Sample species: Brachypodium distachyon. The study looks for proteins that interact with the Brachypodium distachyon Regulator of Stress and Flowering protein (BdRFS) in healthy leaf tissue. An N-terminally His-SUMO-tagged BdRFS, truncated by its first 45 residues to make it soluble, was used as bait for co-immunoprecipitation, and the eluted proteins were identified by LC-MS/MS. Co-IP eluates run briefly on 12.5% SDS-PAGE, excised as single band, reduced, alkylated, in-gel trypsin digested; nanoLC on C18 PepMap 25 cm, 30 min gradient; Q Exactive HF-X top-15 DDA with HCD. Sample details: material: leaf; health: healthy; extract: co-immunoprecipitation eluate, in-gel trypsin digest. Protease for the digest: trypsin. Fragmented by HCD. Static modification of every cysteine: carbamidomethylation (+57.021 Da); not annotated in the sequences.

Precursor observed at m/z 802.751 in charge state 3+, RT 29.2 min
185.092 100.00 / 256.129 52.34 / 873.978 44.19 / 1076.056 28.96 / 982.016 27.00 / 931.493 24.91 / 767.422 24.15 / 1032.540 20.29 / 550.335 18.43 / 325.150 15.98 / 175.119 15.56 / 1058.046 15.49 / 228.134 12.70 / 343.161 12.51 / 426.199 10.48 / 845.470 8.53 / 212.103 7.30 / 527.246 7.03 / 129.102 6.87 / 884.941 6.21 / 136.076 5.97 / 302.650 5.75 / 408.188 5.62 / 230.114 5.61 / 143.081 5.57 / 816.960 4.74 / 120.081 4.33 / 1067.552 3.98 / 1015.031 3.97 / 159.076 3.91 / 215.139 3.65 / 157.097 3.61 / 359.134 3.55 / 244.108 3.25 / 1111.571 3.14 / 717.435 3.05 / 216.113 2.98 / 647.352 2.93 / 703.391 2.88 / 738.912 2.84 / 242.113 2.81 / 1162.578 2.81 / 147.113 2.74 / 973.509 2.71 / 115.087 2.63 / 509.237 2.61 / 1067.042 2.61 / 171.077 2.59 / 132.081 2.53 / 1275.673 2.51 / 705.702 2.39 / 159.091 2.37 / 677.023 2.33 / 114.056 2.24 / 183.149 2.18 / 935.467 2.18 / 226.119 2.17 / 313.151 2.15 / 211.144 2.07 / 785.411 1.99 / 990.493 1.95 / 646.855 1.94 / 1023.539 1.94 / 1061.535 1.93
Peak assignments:
175.119	y1 +R
550.335	y4 +YLV
646.855	y11++
703.391	y12++ +I
738.912	y13++ +A
767.422	y14++ +G
816.960	y15++ +V
845.470	y16++ +G
873.978	y17++ +G
931.493	y18++ +D
982.016	y19++ +T
1032.540	y20++ +T
1076.056	y21++ +S
1111.571	y22++ +A
114.056	b1 +[Acetyl]-A
185.092	b2 +A
256.129	b3 +A
343.161	b4 +S
647.352	y5-H2O
990.493	y8-NH3
1061.535	y9-NH3
1162.578	y10-NH3
1275.673	y11-NH3
973.509	y19-NH3++
1023.539	y20-H2O++
1067.552	y21-NH3++
325.150	b4-H2O
426.199	b5-H2O
527.246	b6-H2O
157.097	a2
228.134	a3
115.087	int(AA-CO)
143.081	int(AA)
159.076	int(AS)
212.103	int(AAS-H2O)
215.139	int(LT)
230.114	int(AAS)
136.076	imm. Y
Proposed peptides:
1) [Acetyl]-AAASTTDGGVGAILTAGERDYLVR - 99%
Modifications: acetylation on the N-terminus
Calculated mass: 2405.2187 Da
Share of listed intensity explained: 84%
Cleavages seen: 15 of 23
Observed mass: 2405.231 Da